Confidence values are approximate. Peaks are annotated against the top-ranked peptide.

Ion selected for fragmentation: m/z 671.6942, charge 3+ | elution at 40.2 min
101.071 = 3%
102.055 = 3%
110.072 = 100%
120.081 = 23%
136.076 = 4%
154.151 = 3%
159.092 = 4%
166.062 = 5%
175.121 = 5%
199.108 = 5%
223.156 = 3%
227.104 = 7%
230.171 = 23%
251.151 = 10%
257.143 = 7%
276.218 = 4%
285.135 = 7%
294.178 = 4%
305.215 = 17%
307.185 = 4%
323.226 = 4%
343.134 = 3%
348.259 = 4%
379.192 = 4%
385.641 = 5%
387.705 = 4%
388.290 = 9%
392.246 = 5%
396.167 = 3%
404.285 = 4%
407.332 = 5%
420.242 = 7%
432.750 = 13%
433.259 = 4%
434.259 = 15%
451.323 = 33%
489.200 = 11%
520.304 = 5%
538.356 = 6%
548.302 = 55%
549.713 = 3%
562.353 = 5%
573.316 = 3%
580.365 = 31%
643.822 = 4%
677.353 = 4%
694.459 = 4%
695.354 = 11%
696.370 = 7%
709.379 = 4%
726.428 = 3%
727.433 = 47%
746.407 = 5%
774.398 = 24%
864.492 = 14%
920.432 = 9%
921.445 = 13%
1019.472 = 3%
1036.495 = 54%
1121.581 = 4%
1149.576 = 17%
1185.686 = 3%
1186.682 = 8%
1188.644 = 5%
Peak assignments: 110.07 -> immonium H; 548.30 -> b2; 1036.50 -> b6; 727.43 -> y3; 451.32 -> y1; 580.37 -> y2; 774.40 -> b4; 120.08 -> immonium F; 305.22 -> tag ion; 1149.58 -> b7; 434.26 -> b1; 864.49 -> y4; 432.75 -> y4²⁺; 489.20 -> int. PEFD; 251.15 -> int. LH; 257.14 -> int. HF-CO; 227.10 -> int. PE; 285.14 -> int. HF; 520.30 -> a2; 562.35 -> y2-H2O; 746.41 -> a4; 199.11 -> int. PE-CO; 1121.58 -> a7; 643.82 -> b8²⁺; 102.06 -> immonium E; 223.16 -> int. LH-CO; 1019.47 -> b6-NH3
Peptide: [+304.2071]-ENPEFDLHFEK[+304.2071] (very high)
PTMs: a TMTpro tag on the N-terminus and a TMTpro tag on K11
Elemental formula: C80[13C]14H139N17[15N]4O27
Calculated monoisotopic mass: 2012.0500 Da
Backbone bonds with an ion: 8 of 10
Organism: Mus musculus
Precursor neutral mass: 2012.061 Da
Order not fixed by the main ion series: P3-E4, F5-D6

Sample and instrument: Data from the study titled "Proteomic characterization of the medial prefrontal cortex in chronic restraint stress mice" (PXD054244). This one is from Mus musculus. Experimental condition: material: medial prefrontal cortex. Cleaved with trypsin. The mass spectrometer was Orbitrap Fusion Lumos.